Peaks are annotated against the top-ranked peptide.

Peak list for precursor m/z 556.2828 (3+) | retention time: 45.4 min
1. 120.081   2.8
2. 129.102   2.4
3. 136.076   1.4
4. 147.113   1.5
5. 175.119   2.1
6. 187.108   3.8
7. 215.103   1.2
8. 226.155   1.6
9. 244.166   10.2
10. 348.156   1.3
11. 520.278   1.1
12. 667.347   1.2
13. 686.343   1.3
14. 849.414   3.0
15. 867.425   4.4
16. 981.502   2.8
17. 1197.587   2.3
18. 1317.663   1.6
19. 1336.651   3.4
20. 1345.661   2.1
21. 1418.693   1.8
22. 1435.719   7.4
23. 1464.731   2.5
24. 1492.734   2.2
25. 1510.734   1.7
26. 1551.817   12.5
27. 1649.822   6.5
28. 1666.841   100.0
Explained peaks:
* 175.119 = y1 +R
* 981.502 = y7
* 1197.587 = y9 +TD
* 1551.817 = y12 +VVR
* 215.103 = b2 +DV
* 686.343 = b6
* 1345.661 = b11
* 1492.734 = b12 +F
* 1336.651 = y10-NH3
* 1435.719 = y11-NH3
* 187.108 = a2
* 1317.663 = a11
* 1464.731 = a12
* 1666.841 = precursor
* 120.081 = immonium F
Possible peptides: {"DVVRTDRNNQFFR": "90%"}
Modified residues: none
Theoretical neutral mass: 1665.8336 Da
Intensity explained: 80%
Bond coverage: 6 of 12
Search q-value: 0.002
Source protein: TBC1 domain family member 16 (TBC1D16, Q8TBP0)

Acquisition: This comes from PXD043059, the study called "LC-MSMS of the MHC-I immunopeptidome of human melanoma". Sample origin: Homo sapiens. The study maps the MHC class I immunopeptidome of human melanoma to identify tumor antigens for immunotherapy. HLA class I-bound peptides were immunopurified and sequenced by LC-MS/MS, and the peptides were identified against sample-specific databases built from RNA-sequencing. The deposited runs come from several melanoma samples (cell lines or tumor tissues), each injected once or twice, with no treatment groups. Conditions of this sample: extract: MHC class I immunoprecipitated peptides. Enzyme field: none; sample not digested. The instrument used was orbitrap.